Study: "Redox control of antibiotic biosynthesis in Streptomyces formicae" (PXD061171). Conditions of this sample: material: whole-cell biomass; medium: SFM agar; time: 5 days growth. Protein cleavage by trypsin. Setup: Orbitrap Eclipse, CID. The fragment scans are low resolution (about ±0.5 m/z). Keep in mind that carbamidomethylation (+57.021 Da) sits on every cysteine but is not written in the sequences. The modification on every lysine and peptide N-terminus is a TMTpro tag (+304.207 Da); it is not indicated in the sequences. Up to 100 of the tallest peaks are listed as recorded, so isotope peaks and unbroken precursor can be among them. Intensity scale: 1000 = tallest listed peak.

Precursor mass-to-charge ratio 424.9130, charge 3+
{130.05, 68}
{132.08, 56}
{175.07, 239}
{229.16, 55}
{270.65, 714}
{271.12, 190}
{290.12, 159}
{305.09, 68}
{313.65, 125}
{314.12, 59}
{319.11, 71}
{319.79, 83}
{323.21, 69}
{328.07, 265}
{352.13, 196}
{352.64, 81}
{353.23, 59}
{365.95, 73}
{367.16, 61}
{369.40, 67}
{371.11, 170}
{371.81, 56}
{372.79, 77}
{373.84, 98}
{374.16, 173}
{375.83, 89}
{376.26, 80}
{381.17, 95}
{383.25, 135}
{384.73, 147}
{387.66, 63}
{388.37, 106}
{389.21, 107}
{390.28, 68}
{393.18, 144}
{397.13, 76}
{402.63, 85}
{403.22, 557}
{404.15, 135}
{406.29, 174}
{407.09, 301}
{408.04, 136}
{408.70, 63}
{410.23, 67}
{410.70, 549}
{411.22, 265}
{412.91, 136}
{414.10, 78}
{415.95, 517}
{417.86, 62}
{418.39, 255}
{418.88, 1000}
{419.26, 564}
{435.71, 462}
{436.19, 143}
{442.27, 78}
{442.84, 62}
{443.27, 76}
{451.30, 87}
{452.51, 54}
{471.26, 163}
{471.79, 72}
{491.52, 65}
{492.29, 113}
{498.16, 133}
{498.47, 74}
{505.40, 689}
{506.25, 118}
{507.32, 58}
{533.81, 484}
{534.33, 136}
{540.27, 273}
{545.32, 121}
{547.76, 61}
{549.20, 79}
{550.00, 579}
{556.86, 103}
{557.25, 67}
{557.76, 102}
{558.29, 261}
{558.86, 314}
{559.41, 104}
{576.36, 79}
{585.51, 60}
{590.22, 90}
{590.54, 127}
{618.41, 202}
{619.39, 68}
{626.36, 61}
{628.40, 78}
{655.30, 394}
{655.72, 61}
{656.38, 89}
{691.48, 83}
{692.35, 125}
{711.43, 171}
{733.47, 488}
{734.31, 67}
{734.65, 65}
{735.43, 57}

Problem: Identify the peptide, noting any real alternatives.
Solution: {"TVLDHLDR": "very high"}

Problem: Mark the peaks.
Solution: 175.07: y_1 | 270.65: y_4^2+ | 290.12: y_2 | 328.07: y_5^2+ | 384.73: y_6^2+ | 403.22: y_3 | 404.15: y_3 iso1 | 406.29: b_1 | 418.88: precursor-H2O^3+ | 435.71: b_5^2+ | 492.29: b_6^2+ | 505.40: b_2 | 506.25: b_2 iso1 | 540.27: y_4 | 550.00: b_7^2+ | 618.41: b_3 | 619.39: b_3 iso1 | 655.30: y_5 | 733.47: b_4 | 734.31: b_4 iso1